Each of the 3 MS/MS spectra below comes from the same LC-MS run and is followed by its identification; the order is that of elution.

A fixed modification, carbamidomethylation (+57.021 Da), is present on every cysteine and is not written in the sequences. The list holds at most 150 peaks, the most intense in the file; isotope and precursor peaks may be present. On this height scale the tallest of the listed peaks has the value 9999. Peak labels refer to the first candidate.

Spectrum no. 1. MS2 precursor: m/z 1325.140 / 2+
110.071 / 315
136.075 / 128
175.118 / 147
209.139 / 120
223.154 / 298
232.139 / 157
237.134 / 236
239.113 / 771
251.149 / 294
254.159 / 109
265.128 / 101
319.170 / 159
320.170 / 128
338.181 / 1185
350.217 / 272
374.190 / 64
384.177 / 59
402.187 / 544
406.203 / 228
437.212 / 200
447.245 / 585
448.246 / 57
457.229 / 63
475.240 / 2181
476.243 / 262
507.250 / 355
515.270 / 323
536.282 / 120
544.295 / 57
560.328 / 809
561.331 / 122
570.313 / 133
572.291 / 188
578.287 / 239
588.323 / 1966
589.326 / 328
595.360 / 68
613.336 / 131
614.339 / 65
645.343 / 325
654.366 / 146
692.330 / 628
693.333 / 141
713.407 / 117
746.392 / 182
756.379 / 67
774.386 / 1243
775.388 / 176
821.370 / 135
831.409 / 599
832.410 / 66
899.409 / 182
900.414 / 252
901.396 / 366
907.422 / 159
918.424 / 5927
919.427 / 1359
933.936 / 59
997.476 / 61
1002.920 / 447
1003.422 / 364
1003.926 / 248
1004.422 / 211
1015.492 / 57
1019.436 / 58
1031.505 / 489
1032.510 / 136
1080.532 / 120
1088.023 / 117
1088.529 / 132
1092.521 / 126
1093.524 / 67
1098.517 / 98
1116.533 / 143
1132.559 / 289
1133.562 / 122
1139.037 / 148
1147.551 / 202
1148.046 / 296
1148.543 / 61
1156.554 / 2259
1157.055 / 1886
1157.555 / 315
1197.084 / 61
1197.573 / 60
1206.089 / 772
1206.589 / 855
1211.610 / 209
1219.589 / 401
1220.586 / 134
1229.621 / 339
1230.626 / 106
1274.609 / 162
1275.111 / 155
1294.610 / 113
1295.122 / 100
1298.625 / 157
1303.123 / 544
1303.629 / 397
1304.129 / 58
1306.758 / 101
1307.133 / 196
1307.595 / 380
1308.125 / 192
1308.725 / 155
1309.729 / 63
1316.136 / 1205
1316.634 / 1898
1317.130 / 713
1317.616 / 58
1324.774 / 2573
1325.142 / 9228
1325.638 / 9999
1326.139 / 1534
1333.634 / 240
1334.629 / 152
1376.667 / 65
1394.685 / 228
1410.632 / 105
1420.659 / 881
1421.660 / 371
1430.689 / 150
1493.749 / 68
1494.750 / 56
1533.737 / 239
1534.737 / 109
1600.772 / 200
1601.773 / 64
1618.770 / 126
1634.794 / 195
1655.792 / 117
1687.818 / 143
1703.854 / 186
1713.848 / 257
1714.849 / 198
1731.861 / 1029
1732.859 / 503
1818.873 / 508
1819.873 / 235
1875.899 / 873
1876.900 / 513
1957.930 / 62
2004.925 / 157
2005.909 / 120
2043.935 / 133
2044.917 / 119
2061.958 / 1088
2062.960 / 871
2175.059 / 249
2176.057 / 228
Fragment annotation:
y1+	175.118
y2+	232.139
y3+	319.170
y4+	406.203
y5+	507.250
y6+	578.287
y7+	692.330
y8+	821.370
y9+	918.424
y10+	1031.505
y11+	1132.559
y12+	1219.589
y13+	1333.634
y14+	1420.659
y15+	1533.737
y16+	1634.794
y18+	1818.873
y19+	1875.899
y20+	2004.925
y21+	2061.958
y22+	2175.059
y22++	1088.023
y23++	1156.554
y24++	1206.089
y25++	1274.609
b2+	239.113
b3+	338.181
b4+	475.240
b5+	588.323
b6+	645.343
b7+	774.386
b8+	831.409
b10+	1015.492
b11+	1116.533
b12+	1229.621
b14+	1430.689
b16+	1618.770
b17+	1731.861
y9-H2O+	900.414
y9-NH3+	901.396
y21-H2O+	2043.935
y23-H2O++	1147.551
y24-H2O++	1197.084
b4-H2O+	457.229
b5-H2O+	570.313
b7-H2O+	756.379
b10-H2O+	997.476
b12-H2O+	1211.610
b16-H2O+	1600.772
b17-H2O+	1713.848
a4+	447.245
a5+	560.328
a7+	746.392
a17+	1703.854
precursor-H2O++	1316.136
precursor++	1325.142
internal-HV-CO	209.139
internal-HI-CO	223.154
internal-HV	237.134
internal-HI	251.149
internal-VHI	350.217
internal-HVH	374.190
internal-HIGE	437.212
immonium H	110.071
a4+ M+1	448.246
b4+ M+1	476.243
a5+ M+1	561.331
b5+ M+1	589.326
y7+ M+1	693.333
b7+ M+1	775.388
b8+ M+1	832.410
y9+ M+1	919.427
y10+ M+1	1032.510
y22++ M+1	1088.529
y11+ M+1	1133.562
y23-H2O++ M+1	1148.046
y23-H2O++ M+2	1148.543
y23++ M+1	1157.055
y23++ M+2	1157.555
y24++ M+1	1206.589
y12+ M+1	1220.586
b12+ M+1	1230.626
y25++ M+1	1275.111
precursor-H2O++ M+1	1316.634
precursor-H2O++ M+2	1317.130
precursor++ M+1	1325.638
precursor++ M+2	1326.139
y13+ M+1	1334.629
y14+ M+1	1421.660
y15+ M+1	1534.737
b16-H2O+ M+1	1601.773
b17-H2O+ M+1	1714.849
b17+ M+1	1732.859
y18+ M+1	1819.873
y19+ M+1	1876.900
y21+ M+1	2062.960
y22+ M+1	2176.057
Top candidate: THVHIGEGPSTISNSTIPENATSSGR (99%)

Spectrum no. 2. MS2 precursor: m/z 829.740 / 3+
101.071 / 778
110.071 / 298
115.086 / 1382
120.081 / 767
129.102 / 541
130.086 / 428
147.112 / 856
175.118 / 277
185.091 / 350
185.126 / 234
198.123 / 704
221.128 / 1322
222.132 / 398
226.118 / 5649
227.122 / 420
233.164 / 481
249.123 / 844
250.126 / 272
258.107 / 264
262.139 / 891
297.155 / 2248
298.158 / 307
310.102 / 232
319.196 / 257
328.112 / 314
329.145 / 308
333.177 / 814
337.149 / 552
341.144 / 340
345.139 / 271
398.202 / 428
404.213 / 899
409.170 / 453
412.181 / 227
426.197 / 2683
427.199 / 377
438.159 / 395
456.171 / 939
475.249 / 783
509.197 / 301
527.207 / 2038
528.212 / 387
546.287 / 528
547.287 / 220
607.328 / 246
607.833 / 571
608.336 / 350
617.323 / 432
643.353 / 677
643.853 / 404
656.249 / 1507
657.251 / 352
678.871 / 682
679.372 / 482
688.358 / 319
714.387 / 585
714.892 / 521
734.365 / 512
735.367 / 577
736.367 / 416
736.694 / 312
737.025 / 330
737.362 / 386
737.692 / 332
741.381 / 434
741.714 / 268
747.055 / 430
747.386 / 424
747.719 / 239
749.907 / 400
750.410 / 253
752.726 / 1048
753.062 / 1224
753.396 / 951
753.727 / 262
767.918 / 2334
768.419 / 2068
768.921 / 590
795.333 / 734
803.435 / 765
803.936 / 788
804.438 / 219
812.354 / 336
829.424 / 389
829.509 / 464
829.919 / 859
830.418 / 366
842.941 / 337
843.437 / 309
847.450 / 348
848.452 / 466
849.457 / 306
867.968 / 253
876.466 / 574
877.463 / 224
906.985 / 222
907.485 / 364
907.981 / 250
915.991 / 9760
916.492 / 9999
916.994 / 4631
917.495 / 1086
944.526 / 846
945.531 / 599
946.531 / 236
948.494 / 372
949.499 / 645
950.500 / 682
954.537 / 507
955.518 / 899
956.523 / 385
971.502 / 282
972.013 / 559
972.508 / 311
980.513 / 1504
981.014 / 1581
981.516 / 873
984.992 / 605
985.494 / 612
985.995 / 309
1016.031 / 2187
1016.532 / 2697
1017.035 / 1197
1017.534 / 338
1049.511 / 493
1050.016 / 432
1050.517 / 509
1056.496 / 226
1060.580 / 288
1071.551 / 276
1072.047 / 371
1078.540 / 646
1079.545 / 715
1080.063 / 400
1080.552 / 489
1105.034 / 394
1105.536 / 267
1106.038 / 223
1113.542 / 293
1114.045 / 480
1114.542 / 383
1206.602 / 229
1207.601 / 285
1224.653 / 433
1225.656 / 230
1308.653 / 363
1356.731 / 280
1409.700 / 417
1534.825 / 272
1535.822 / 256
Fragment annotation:
y1+	147.112
y2+	262.139
y3+	333.177
y4+	404.213
y5+	475.249
y6+	546.287
y7+	617.323
y8+	688.358
y11+	955.518
y14+	1224.653
y17+	1534.825
y17++	767.918
y18++	803.435
y20++	915.991
y21++	980.513
y22++	1016.031
y23++	1080.063
y24+++	752.726
b3+	328.112
b4+	456.171
b5+	527.207
b6+	656.249
y1-H2O+	129.102
y1-NH3+	130.086
y20-H2O++	906.985
y20-NH3++	907.485
y21-H2O++	971.502
y23-NH3++	1071.551
b3-H2O+	310.102
b4-H2O+	438.159
b5-H2O+	509.197
internal-LA	185.126
internal-PQ-CO	198.123
internal-PQ	226.118
internal-AAD	258.107
internal-PQA	297.155
internal-QAE	329.145
internal-DPQ	341.144
internal-DPQA	412.181
internal-PQAE	426.197
internal-PQAPGR	607.328
immonium Q	101.071
internal-PQ M+1	227.122
internal-PQA M+1	298.158
internal-PQAE M+1	427.199
b5+ M+1	528.212
y6+ M+1	547.287
internal-PQAPGR M+1	608.336
b6+ M+1	657.251
y24+++ M+1	753.062
y24+++ M+2	753.396
y24+++ M+3	753.727
y17++ M+1	768.419
y17++ M+2	768.921
y18++ M+1	803.936
y18++ M+2	804.438
y20-NH3++ M+1	907.981
y20++ M+1	916.492
y20++ M+2	916.994
y20++ M+3	917.495
y11+ M+1	956.523
y21++ M+1	981.014
y21++ M+2	981.516
y22++ M+1	1016.532
y22++ M+2	1017.035
y22++ M+3	1017.534
y23-NH3++ M+1	1072.047
y14+ M+1	1225.656
y17+ M+1	1535.822
Top candidate: DDPQAEPQAPGRPTAPGLAAAAAADK as its M+1 isotope (90%)

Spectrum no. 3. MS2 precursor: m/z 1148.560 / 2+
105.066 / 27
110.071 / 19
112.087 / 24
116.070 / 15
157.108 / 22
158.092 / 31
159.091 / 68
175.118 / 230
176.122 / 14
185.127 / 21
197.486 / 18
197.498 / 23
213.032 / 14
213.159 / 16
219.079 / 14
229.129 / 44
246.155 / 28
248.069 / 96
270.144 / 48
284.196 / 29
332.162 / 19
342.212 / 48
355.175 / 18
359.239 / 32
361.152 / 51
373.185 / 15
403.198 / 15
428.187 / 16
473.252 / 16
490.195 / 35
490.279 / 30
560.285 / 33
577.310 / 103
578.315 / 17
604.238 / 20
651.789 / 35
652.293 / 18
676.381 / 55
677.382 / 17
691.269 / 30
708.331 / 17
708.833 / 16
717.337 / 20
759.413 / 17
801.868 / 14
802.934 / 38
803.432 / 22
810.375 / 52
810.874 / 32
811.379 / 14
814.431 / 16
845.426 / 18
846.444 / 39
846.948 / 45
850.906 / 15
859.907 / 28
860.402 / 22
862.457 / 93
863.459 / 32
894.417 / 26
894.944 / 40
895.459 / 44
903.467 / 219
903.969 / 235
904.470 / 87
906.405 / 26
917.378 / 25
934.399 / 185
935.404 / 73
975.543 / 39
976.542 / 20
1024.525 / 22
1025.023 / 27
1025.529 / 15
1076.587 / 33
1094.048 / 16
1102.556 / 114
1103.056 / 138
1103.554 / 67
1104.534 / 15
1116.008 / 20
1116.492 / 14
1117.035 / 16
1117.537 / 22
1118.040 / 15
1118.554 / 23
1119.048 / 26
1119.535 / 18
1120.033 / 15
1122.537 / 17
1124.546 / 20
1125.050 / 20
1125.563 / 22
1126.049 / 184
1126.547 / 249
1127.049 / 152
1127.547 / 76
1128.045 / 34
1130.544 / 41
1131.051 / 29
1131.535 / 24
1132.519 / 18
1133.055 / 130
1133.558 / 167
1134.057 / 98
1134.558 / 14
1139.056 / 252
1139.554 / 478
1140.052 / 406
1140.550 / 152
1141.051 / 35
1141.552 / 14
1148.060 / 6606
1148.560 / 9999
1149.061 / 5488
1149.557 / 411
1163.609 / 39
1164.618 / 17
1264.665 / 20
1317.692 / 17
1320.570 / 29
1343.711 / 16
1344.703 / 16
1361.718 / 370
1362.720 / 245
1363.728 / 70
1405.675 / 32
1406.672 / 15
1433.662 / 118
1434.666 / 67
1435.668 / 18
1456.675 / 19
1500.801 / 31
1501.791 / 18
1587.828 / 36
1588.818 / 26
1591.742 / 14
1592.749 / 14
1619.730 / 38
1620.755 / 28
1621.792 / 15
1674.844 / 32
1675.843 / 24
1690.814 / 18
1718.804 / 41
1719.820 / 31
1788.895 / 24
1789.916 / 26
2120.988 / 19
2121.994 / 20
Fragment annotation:
y1+	175.118
y2+	246.155
y3+	359.239
y4+	490.279
y5+	577.310
y6+	676.381
y7+	862.457
y8+	975.543
y9+	1076.587
y10+	1163.609
y11+	1264.665
y12+	1361.718
y13++	759.413
y14++	802.934
y15++	846.444
y16++	903.467
y18++	1024.525
y19++	1104.534
b2+	248.069
b3+	361.152
b4+	490.195
b5+	604.238
b6+	691.269
b8+	934.399
b12+	1320.570
b13+	1433.662
b13++	717.337
b14+	1619.730
b14++	810.375
b15+	1718.804
b15++	859.907
b19+	2120.988
y1-H2O+	157.108
y1-NH3+	158.092
y2-NH3+	229.129
y3-NH3+	342.212
y4-NH3+	473.252
y5-NH3+	560.285
y7-NH3+	845.426
y12-H2O+	1343.711
y13-NH3+	1500.801
y14-NH3+	1587.828
y15-NH3+	1674.844
y16-NH3+	1788.895
y16-NH3++	894.944
b8-NH3+	917.378
b12-H2O++	651.789
b13-H2O++	708.331
b14-NH3++	801.868
b15-H2O++	850.906
b16-H2O++	894.417
a8+	906.405
a13+	1405.675
a14+	1591.742
a15+	1690.814
precursor-H2O++	1139.056
precursor-NH3++	1139.554
precursor++	1148.060
internal-LA	185.127
internal-SM	219.079
internal-SML	332.162
internal-WVS-H2O	355.175
internal-WVS	373.185
internal-SMLA	403.198
immonium R-NH3	112.087
immonium W	159.091
y1+ M+1	176.122
y5+ M+1	578.315
b12-H2O++ M+1	652.293
y6+ M+1	677.382
b13-H2O++ M+1	708.833
y14++ M+1	803.432
b14++ M+1	810.874
b14++ M+2	811.379
y15++ M+1	846.948
b15++ M+1	860.402
y7+ M+1	863.459
y16++ M+1	903.969
y16++ M+2	904.470
b8+ M+1	935.404
y8+ M+1	976.542
y18++ M+1	1025.023
y18++ M+2	1025.529
precursor-NH3++ M+1	1140.052
precursor-NH3++ M+2	1140.550
precursor-NH3++ M+3	1141.051
precursor++ M+1	1148.560
precursor++ M+2	1149.061
precursor++ M+3	1149.557
y10+ M+1	1164.618
y12-H2O+ M+1	1344.703
y12+ M+1	1362.720
y12+ M+2	1363.728
a13+ M+1	1406.672
b13+ M+1	1434.666
b13+ M+2	1435.668
y14-NH3+ M+1	1588.818
a14+ M+1	1592.749
y15-NH3+ M+1	1675.843
b15+ M+1	1719.820
b19+ M+1	2121.994
Top candidate: SCLENSSRPTSTIWVSMLAR as its M+1 isotope (90%)

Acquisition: Taxonomy: Homo sapiens. Conditions of this sample: strain: HEK293; material: cells; extract: total proteome; method: SILAC labelling; fraction: 12. Proteolysis was carried out with trypsin. Fragmentation: HCD.